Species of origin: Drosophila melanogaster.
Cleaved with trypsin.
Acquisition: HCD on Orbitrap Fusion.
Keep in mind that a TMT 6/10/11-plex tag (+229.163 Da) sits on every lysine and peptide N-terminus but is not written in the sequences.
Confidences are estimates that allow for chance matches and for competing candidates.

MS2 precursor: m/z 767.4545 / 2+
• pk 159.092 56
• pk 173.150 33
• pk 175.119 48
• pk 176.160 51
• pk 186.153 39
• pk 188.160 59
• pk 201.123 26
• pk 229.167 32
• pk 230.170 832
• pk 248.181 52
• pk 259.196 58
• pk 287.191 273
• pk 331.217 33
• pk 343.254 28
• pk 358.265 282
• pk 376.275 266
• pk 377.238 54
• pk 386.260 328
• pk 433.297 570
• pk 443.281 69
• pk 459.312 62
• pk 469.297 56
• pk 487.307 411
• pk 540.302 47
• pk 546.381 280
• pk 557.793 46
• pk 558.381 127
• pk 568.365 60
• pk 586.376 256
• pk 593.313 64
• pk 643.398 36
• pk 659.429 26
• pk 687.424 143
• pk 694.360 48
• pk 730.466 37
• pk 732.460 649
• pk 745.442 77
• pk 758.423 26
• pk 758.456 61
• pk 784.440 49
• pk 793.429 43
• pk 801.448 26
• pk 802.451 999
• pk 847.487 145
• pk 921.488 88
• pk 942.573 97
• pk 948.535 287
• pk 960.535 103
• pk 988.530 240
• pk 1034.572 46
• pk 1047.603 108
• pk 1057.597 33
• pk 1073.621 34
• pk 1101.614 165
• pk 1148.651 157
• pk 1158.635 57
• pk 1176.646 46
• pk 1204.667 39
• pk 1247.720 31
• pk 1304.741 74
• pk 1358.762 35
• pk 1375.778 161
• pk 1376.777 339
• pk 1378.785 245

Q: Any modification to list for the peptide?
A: No reportable modification.

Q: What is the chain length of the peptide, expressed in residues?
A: Its length is 10 residues.

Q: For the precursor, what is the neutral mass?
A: Subtract 1.00728 from the m/z and multiply the result by 2: 1532.894 Da.

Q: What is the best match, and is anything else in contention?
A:
- GVTVTDWLGK 0.99

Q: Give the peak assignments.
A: 802.45 b(6), 230.17 tag ion, 732.46 y(4), 433.30 y(2), 487.31 b(3), 386.26 b(2), 948.54 y(6), 358.27 a(2), 546.38 y(3), 287.19 b(1), 376.28 y(1), 586.38 b(4), 988.53 b(7), 1101.61 b(8), 1148.65 y(8), 847.49 y(5), 687.42 b(5), 558.38 a(4), 1047.60 y(7), 960.54 a(7), 459.31 a(3), 758.46 p-H2O²⁺, 568.37 b(4)-H2O, 259.20 a(1), 1158.64 b(9), 469.30 b(3)-H2O, 159.09 imm W, 784.44 b(6)-H2O, 1073.62 a(8), 1247.72 y(9), 659.43 a(5), 201.12 internal-VT

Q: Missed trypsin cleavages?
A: Missed sites: 0.

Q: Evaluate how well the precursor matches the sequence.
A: Theoretical m/z = 767.4557, thus error = -1.5 ppm.

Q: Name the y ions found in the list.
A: y1, y2, y3, y4, y5, y6, y7, y8 and y9.